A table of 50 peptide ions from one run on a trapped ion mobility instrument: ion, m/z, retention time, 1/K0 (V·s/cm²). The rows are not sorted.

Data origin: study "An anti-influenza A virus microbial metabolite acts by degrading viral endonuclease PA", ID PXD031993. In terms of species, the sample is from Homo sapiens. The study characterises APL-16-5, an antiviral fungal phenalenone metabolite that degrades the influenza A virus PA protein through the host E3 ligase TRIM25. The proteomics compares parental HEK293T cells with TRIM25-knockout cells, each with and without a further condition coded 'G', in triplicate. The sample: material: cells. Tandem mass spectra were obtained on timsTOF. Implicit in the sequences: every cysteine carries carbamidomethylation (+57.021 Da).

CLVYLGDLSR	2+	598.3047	54.9	0.925
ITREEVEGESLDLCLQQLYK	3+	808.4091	62.9	0.942
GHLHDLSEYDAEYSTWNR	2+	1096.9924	38.0	1.218
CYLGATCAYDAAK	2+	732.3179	29.5	1.040
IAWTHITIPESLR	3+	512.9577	59.8	0.842
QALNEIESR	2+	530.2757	17.7	0.866
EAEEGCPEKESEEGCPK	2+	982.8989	7.5	1.122
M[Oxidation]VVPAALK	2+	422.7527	23.9	0.862
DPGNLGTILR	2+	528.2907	46.2	0.887
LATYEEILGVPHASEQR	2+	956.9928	49.3	1.183
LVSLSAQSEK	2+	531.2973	19.7	0.868
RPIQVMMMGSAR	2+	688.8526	32.6	0.987
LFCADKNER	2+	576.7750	9.5	0.940
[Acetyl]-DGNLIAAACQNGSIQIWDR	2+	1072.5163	80.3	1.222
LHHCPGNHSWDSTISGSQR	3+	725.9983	10.9	0.932
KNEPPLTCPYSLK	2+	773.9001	30.4	1.035
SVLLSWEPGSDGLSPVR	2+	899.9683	70.0	1.118
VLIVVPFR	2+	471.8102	65.8	0.857
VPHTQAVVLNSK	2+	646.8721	15.2	0.969
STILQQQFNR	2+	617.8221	32.9	0.937
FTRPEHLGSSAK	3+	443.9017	8.3	0.808
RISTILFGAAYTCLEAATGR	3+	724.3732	75.2	0.899
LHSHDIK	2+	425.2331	5.0	0.801
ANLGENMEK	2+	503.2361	11.9	0.842
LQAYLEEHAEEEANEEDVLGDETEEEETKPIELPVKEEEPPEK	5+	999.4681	55.4	1.149
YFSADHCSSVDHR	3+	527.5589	8.8	0.807
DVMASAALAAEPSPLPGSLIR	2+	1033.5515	75.5	1.221
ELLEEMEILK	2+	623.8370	66.4	0.970
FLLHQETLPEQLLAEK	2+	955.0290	61.7	1.187
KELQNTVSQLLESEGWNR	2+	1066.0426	62.4	1.210
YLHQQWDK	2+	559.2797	12.2	0.897
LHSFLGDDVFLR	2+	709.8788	61.6	1.019
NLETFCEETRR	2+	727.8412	21.4	1.008
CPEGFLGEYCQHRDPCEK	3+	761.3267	28.9	0.967
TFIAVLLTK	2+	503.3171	68.6	0.849
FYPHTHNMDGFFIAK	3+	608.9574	43.3	0.872
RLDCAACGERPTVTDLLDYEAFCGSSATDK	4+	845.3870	61.6	1.022
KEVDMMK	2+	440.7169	9.4	0.802
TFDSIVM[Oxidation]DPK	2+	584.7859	33.0	0.937
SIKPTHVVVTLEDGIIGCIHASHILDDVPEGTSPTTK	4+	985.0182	77.0	1.119
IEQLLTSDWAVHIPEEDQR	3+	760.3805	65.2	0.923
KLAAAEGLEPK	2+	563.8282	16.6	0.939
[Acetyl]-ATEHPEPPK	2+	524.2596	10.7	0.845
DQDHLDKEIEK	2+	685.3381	9.8	0.979
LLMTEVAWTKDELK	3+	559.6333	55.8	0.852
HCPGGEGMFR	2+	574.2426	13.5	0.881
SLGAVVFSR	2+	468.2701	41.0	0.825
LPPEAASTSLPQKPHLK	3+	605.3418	25.3	0.890
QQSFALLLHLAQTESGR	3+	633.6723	70.3	0.927
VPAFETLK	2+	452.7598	35.3	0.824